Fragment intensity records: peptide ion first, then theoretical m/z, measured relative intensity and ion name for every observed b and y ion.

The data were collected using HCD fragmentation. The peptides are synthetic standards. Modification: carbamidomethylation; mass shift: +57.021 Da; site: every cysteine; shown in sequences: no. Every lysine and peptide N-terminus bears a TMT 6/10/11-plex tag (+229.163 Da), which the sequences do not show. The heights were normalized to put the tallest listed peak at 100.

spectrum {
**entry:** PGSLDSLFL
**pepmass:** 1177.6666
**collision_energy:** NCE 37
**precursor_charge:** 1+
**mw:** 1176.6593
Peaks
384.244 | 12% b2
471.276 | 30% b3
584.361 | 9% b4
699.387 | 100% b5
786.419 | 49% b6
899.504 | 20% b7
1046.572 | 13% b8
}

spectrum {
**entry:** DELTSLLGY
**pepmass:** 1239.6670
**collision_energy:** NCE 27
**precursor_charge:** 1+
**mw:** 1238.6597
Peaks
345.197 | 5% b1
474.240 | 9% b2
587.324 | 17% b3
688.371 | 21% b4
775.404 | 33% b5
888.488 | 72% b6
1001.572 | 100% b7
1058.593 | 33% b8
}

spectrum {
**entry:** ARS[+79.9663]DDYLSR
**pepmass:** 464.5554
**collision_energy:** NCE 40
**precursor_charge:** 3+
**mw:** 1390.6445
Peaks
175.119 | 69% y1
188.121 | 2% y3 2+
229.158 | 48% b2 2+
262.151 | 54% y2
269.653 | 1% y4 2+
301.207 | 17% b1
312.657 | 15% b3 2+
370.171 | 31% b4 2+
375.235 | 63% y3
427.684 | 60% b5 2+
457.308 | 2% b2
509.216 | 10% b6 2+
538.298 | 100% y4
609.274 | 2% b8 2+
653.325 | 38% y5
768.352 | 11% y6
}